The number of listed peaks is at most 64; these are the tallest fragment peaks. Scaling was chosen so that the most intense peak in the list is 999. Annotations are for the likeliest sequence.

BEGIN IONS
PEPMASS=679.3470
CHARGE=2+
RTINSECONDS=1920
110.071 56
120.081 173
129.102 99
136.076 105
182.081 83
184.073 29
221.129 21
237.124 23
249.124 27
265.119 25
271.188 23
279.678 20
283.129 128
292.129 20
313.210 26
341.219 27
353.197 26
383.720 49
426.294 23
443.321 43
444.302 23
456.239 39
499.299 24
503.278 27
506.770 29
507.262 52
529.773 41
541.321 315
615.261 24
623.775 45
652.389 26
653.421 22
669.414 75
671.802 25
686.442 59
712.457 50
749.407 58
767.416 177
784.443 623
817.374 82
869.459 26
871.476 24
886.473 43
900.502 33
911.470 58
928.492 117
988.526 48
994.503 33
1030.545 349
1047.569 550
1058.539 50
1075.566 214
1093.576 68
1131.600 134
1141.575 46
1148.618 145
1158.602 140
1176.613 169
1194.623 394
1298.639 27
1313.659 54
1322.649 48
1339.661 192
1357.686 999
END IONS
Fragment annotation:
182.081 → y1 +Y
283.129 → y2 +T
817.374 → y7
313.210 → b2 +RR
426.294 → b3 +L
541.321 → b4 +D
669.414 → b5 +K
784.443 → b6 +D
871.476 → b7 +S
928.492 → b8 +G
1075.566 → b9 +F
1176.613 → b10 +T
265.119 → y2-H2O
652.389 → b5-NH3
767.416 → b6-NH3
383.720 → b6-H2O²⁺
911.470 → b8-NH3
456.239 → b8-NH3²⁺
1058.539 → b9-NH3
529.773 → b9-NH3²⁺
1158.602 → b10-H2O
900.502 → a8
1047.569 → a9
1148.618 → a10
1357.686 → parent
221.129 → int(FT-CO)
249.124 → int(FT)
292.129 → int(SGF)
120.081 → imm. F
136.076 → imm. Y
Interpretation: RRLDKDSGFTY
Confidence: confident, 99%
Modified residues: none
Chemical formula: C59H92N18O19
Monoisotopic mass: 1356.6786 Da
Error: +0.6 ppm
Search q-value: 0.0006
Residues whose order the peaks leave open: none

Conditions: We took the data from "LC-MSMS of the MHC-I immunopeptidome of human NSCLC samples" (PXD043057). The sample was obtained from Homo sapiens. Sample details: material: lung tumor tissue; clinical group: non-small cell lung carcinoma; extract: MHC class I immunoprecipitation (W6/32), eluted peptides. Enzyme field: none; sample not digested. The mass spectrometer used for acquisition was orbitrap.